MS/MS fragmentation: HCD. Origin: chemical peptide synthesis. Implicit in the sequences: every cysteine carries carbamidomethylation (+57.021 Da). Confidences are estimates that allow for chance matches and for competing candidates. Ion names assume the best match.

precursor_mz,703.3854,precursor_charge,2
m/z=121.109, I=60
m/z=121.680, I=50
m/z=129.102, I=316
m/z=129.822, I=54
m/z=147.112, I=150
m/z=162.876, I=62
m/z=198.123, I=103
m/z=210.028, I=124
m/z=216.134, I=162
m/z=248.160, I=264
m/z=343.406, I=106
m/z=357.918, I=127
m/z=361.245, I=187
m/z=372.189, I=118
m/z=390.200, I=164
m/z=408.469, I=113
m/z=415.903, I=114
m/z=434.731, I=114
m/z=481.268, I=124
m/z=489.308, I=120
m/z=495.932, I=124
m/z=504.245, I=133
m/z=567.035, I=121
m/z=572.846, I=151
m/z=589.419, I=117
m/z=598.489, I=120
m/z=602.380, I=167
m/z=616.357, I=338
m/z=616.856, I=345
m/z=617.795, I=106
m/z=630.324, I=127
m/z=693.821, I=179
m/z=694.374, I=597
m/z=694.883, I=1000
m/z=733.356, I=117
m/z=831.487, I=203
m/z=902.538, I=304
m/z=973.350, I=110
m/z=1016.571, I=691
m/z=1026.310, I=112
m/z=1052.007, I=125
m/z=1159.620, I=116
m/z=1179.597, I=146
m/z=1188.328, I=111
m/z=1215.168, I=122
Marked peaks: 147.11 y1, 248.16 y2, 361.25 y3, 489.31 y4, 602.38 y5, 831.49 y7, 902.54 y8, 1016.57 y9, 572.85 y10++, 616.36 y11++, 390.20 b4, 504.25 b5, 630.32 b12++, 129.10 y1-H2O, 372.19 b4-H2O, 694.37 prec-H2O++, 694.88 prec-NH3++, 198.12 internal SK-H2O, 216.13 internal SK, 616.86 y11++ M+1
Best hit: SSSKNATQLQLTK
Est. probability: 99%
Lower-ranked matches: none in contention
Mods: none | Elemental formula: C58H104N18O22 | Theoretical neutral mass: 1404.7573 Da | Intensity explained: 67% | Residues whose order the peaks leave open: T7-Q8